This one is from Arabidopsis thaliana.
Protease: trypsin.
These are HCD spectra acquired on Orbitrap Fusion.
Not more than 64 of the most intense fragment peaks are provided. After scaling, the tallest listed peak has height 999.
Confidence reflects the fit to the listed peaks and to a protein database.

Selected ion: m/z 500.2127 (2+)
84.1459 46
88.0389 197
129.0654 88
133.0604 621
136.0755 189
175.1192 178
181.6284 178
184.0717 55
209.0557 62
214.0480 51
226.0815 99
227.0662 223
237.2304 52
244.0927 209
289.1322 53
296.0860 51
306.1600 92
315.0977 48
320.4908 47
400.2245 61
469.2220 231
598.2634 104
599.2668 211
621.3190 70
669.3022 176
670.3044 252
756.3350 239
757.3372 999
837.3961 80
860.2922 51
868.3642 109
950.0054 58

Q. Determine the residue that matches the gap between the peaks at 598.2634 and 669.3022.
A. The step is 71.0388; alanine (A) has residue mass 71.0371 and matches it.

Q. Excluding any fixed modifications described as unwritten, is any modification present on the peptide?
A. Negative.

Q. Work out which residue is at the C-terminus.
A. Arginine, R.

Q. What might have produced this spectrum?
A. {"DQSAEYMR": "confident"}

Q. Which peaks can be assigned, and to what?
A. [(88.04, "a1"), (136.08, "imm Y"), (175.12, "y1"), (226.08, "b2-H2O"), (227.07, "b2-NH3"), (244.09, "b2"), (289.13, "y2-NH3"), (306.16, "y2"), (469.22, "y3"), (598.26, "y4"), (669.30, "y5"), (756.34, "y6")]